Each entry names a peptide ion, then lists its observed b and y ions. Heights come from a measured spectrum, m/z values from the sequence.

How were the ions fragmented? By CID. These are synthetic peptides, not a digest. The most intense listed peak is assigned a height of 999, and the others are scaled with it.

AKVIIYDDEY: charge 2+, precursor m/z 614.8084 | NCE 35
182.081  50 (y1)
200.139  30 (b2)
299.208  30 (b3)
311.124  40 (y2)
412.292  450 (b4)
426.151  80 (y3)
459.750  30 (b8 2+)
524.271  150 (b9 2+)
525.376  999 (b5)
541.178  270 (y4)
579.290  70 (y9 2+)
688.439  559 (b6)
704.241  939 (y5)
803.466  140 (b7)
817.325  659 (y6)
918.493  100 (b8)
930.409  60 (y7)
1029.478  100 (y8)
1047.536  519 (b9)

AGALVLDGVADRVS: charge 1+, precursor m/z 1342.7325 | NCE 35
703.373  999 (y7)
818.400  20 (y8)
1138.621  20 (b12)
1143.637  10 (y11)
1214.674  30 (y12)
1271.695  130 (y13)

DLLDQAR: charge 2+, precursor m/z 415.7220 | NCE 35
175.119  20 (y1)
229.118  450 (b2)
246.156  50 (y2)
301.666  90 (y5 2+)
342.202  240 (b3)
358.208  10 (y6 2+)
374.215  70 (y3)
457.229  50 (b4)
489.242  549 (y4)
585.288  30 (b5)
602.326  999 (y5)
656.325  20 (b6)

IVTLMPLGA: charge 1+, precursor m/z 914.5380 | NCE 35
314.207  50 (b3)
357.213  999 (y4)
427.292  180 (b4)
488.254  260 (y5)
558.332  789 (b5)
601.338  110 (y6)
655.385  140 (b6)
702.385  140 (y7)
768.469  460 (b7)
801.454  90 (y8)
825.490  619 (b8)

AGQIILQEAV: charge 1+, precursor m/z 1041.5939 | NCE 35
370.208  20 (b4)
483.293  70 (b5)
559.309  40 (y5)
596.377  130 (b6)
672.393  40 (y6)
724.435  150 (b7)
785.477  10 (y7)
853.478  539 (b8)
924.515  999 (b9)

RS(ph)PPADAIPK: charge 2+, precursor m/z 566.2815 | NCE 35
244.166  899 (y2)
324.107  629 (b2)
357.250  40 (y3)
404.732  20 (y8 2+)
428.287  340 (y4)
444.702  20 (b8 2+)
488.231  20 (y9 2+)
493.229  20 (b9 2+)
543.314  60 (y5)
704.276  350 (b6)
711.404  10 (y7)
775.313  100 (b7)
808.456  809 (y8)
888.398  999 (b8)
985.450  10 (b9)

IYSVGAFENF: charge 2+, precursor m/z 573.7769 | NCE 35
166.086  60 (y1)
277.155  30 (b2)
280.129  30 (y2)
364.187  30 (b3)
409.172  360 (y3)
463.255  30 (b4)
520.277  30 (b5)
556.240  999 (y4)
591.314  420 (b6)
627.277  20 (y5)
684.299  70 (y6)
738.382  70 (b7)
783.367  30 (y7)
867.425  60 (b8)
870.399  20 (y8)
981.468  100 (b9)

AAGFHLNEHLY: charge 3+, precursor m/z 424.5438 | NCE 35
143.081  70 (b2)
182.081  10 (y1)
295.165  20 (y2)
463.230  20 (y7 2+)
489.233  30 (b9 2+)
536.764  20 (y8 2+)
545.775  40 (b10 2+)
565.275  999 (y9 2+)
600.793  180 (y10 2+)

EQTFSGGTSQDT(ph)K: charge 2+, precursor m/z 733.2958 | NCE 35
258.108  50 (b2)
328.127  70 (y2)
359.156  50 (b3)
408.660  10 (y7 2+)
437.171  10 (y8 2+)
443.154  120 (y3)
506.225  30 (b4)
554.221  80 (y10 2+)
571.212  100 (y4)
593.257  70 (b5)
604.745  150 (y11 2+)
650.278  40 (b6)
658.244  300 (y5)
668.774  170 (y12 2+)
707.299  390 (b7)
759.292  100 (y6)
808.347  20 (b8)
816.313  230 (y7)
873.335  729 (y8)
895.379  20 (b9)
960.367  999 (y9)
1023.438  20 (b10)
1107.435  250 (y10)
1138.465  40 (b11)
1208.483  200 (y11)
1319.479  100 (b12)
1336.542  40 (y12)

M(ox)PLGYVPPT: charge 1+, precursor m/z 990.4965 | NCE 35
314.171  60 (y3)
415.201  10 (b4)
578.264  90 (b5)
677.333  999 (b6)
774.385  20 (b7)
871.438  20 (b8)

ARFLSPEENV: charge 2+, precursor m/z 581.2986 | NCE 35
228.146  38 (b2)
232.129  151 (y2)
361.172  38 (y3)
375.214  19 (b3)
465.738  94 (b8 2+)
488.298  641 (b4)
490.214  38 (y4)
522.759  999 (b9 2+)
545.780  94 (y9 2+)
575.330  698 (b5)
587.267  94 (y5)
674.299  471 (y6)
801.425  113 (b7)
930.468  302 (b8)
934.452  151 (y8)
1044.511  38 (b9)

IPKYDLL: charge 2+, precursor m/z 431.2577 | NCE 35
132.102  70 (y1)
211.144  60 (b2)
245.186  50 (y2)
309.168  10 (b5 2+)
339.239  30 (b3)
360.213  30 (y3)
365.710  160 (b6 2+)
374.716  719 (y6 2+)
523.276  20 (y4)
617.329  100 (b5)
651.371  250 (y5)
730.413  529 (b6)
748.424  999 (y6)

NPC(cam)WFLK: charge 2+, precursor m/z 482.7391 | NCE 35
147.113  40 (y1)
212.103  40 (b2)
260.197  50 (y2)
372.134  20 (b3)
377.191  180 (y5 2+)
407.265  80 (y3)
425.718  999 (y6 2+)
558.213  20 (b4)
593.345  110 (y4)
705.281  40 (b5)
753.375  160 (y5)
818.365  90 (b6)
850.428  30 (y6)